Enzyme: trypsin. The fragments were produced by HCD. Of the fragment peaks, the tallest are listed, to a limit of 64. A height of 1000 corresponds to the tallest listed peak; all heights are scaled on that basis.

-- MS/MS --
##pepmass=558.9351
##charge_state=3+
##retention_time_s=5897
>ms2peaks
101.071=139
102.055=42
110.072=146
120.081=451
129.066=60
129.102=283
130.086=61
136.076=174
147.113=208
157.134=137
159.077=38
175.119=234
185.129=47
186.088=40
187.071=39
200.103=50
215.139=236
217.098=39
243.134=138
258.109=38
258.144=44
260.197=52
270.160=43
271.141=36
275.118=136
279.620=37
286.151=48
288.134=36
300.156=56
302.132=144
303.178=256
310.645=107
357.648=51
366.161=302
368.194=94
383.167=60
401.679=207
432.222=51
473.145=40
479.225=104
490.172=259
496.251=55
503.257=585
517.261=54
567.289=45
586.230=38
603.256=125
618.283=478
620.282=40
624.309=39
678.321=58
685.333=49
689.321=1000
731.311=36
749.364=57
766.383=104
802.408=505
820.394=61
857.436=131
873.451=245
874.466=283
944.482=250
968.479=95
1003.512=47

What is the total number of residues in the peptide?
Residues: 15.

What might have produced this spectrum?
(carb)-QC(cam)ASLQAAIADAEQR - 99%

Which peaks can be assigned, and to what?
m/z 175.119: y1
m/z 303.178: y2
m/z 432.222: y3
m/z 503.257: y4
m/z 618.283: y5
m/z 689.321: y6
m/z 802.408: y7
m/z 873.451: y8
m/z 944.482: y9
m/z 490.172: b4
m/z 603.256: b5
m/z 731.311: b6
m/z 286.151: y2-17
m/z 473.145: b4-17
m/z 586.230: b5-17
m/z 157.134: int AI-28
m/z 159.077: int AS
m/z 185.129: int AI
m/z 187.071: int AD
m/z 200.103: int QA
m/z 258.109: int EQ
m/z 271.141: int QAA
m/z 300.156: int IAD
m/z 101.071: Imm-Q
m/z 102.055: Imm-E

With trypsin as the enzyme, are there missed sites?
Missed sites: 0.